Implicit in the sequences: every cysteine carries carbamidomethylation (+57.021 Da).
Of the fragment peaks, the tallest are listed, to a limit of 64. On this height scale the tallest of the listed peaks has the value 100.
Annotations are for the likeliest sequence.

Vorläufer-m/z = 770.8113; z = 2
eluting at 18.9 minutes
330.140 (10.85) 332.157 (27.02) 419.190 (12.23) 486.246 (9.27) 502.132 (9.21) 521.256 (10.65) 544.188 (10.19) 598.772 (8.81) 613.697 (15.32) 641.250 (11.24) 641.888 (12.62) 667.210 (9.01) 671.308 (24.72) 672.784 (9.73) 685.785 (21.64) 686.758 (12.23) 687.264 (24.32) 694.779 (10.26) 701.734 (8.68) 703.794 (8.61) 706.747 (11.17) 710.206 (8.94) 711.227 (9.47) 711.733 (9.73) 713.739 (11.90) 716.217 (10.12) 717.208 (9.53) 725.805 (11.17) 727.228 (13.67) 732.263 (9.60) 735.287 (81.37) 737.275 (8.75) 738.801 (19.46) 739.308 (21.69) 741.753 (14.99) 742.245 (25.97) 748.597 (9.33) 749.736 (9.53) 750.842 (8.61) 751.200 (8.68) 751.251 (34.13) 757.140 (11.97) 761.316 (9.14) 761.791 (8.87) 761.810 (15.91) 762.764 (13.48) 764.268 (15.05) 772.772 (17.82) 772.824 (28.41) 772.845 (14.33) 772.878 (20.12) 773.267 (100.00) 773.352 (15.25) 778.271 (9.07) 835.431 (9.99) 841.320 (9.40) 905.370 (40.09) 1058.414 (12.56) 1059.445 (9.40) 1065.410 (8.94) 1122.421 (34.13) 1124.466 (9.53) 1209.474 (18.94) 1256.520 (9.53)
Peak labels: 671.31 = y5, 905.37 = y7 +SM(+15.99), 1065.41 = y8 +C, 1122.42 = y9 +G, 1209.47 = y10 +S, 686.76 = y11²⁺ +Y, 735.29 = y12²⁺ +P, 332.16 = b3 +APY, 419.19 = b4 +S, 761.81 = precursor-H2O²⁺
Proposed sequence: APYSGCSM(+15.99)GEYFR
Assignment confidence: 0.99
Other candidates: n/a
Mods: oxidation on M8
Molecular formula: C66H93N17O22S2
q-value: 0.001
Order not fixed by the main ion series: S7-M8, G9-R13

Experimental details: Washed sperm were sonicated in lysis buffer, and protein was quantified by BCA and digested with trypsin. Peptides were separated on a 25 cm C18 column with a nanoElute UHPLC and analysed label-free on a timsTOF Pro in PASEF mode. Sample conditions: organism: Macaca fascicularis; material: sperm. Digestion enzyme: trypsin. What were the spectra measured on? timsTOF Pro.